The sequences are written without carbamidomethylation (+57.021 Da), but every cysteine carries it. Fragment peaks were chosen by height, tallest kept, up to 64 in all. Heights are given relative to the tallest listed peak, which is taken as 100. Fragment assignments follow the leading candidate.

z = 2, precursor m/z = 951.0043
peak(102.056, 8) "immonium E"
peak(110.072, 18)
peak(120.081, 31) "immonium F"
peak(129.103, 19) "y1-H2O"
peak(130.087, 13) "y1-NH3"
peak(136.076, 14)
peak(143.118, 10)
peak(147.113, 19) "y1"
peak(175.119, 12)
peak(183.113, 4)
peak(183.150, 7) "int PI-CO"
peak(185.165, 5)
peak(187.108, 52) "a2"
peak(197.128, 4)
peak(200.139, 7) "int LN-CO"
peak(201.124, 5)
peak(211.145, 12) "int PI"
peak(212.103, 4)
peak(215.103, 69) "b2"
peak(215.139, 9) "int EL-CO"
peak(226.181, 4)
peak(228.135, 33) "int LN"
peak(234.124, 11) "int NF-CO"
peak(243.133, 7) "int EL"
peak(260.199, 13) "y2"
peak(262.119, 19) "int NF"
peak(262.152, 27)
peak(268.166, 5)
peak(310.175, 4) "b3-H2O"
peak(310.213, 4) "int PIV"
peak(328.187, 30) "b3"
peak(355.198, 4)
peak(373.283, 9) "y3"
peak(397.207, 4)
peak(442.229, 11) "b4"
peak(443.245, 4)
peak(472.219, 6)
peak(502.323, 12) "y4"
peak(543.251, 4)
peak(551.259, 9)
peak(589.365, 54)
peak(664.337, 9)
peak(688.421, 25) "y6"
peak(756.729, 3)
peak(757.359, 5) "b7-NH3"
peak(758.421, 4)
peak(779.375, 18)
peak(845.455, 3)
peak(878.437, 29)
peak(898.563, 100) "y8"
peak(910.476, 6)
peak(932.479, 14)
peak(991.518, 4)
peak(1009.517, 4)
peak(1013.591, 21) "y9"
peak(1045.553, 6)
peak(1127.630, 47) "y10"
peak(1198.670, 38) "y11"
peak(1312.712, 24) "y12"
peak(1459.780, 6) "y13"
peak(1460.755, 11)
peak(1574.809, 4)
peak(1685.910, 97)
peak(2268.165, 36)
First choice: DVLNFNANDPIVSELLK, near certain, 99%
PTMs: none
Chemical formula: C85H137N21O28
Intensity explained: 60%
Bonds covered: 13 of 16
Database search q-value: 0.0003
Source protein: Ubiquitin carboxyl-terminal hydrolase (Tb04.30O21.180, Q583H3)
Position in protein: 133-149
Measured neutral mass: 1899.994 Da

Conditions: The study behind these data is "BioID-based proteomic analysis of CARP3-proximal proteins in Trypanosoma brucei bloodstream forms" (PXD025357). Organism: Trypanosoma brucei. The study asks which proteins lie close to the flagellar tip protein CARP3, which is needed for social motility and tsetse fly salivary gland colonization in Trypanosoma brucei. Experimental condition: material: cells; time: bloodstream form. The peptides come from proteins digested with trypsin. Source instrument: Q Exactive. Multiply charged fragments may be listed at their singly charged m/z, since the data were charge-deconvoluted.